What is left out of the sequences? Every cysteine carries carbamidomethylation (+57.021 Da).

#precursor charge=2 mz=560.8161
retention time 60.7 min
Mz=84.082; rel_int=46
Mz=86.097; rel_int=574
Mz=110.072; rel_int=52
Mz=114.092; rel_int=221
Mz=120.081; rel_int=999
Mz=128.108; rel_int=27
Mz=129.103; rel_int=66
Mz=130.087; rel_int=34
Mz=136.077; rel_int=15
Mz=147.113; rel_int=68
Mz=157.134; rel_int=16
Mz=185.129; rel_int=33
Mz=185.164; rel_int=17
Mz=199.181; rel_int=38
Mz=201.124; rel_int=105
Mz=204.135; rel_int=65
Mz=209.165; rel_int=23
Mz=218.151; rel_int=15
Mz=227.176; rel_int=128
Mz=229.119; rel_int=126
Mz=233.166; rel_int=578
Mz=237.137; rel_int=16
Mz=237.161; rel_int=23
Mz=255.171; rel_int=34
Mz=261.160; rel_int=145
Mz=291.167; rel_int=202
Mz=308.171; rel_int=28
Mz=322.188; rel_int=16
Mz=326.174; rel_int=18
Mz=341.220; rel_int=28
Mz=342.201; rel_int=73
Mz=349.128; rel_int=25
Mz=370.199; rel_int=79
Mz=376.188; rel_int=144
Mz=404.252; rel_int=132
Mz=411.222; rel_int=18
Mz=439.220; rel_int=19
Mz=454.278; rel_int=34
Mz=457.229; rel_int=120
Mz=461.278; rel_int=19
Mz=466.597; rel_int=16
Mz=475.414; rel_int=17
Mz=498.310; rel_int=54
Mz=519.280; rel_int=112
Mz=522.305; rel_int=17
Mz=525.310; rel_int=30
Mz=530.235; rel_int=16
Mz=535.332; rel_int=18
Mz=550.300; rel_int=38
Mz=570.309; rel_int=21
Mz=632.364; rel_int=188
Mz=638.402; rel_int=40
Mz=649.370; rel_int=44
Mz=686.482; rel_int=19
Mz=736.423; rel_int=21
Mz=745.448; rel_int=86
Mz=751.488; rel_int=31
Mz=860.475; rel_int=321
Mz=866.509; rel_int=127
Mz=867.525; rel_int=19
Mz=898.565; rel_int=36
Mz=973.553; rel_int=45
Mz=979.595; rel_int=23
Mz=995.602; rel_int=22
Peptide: FLDILDLSGK
Probability correct: 99%
Lower-ranked matches: n/a
PTMs: none | Calculated mass: 1119.6176 Da | Mass error: +0.1 ppm | Share of listed intensity explained: 77% | Bond coverage: 9 of 9 | Protein: NADPH--cytochrome P450 reductase (cprA, A0A4U9EIA7) | Residues: 328-337 | Neutral mass: 1119.618 Da | Residues the ladder does not order: none
Peak annotations:
120.081,immonium F
233.166,a2
86.097,immonium L/I
860.475,y8
291.167,y3
632.364,y6
261.160,b2
376.188,b3
404.252,y4
227.176,internal-IL
229.119,internal-LD
457.229,internal-DILD
519.280,y5
201.124,internal-LS
745.448,y7
342.201,internal-LDI
147.113,y1
129.103,y1-H2O
204.135,y2
84.082,immonium K-NH3
973.553,y9
199.181,internal-IL-CO
130.087,y1-NH3
308.171,y6-NH3²⁺

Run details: The sample comes from Fusarium graminearum. Sample conditions: extract: stress granule-enriched fraction. The protease here was trypsin. These spectra were measured on Q Exactive.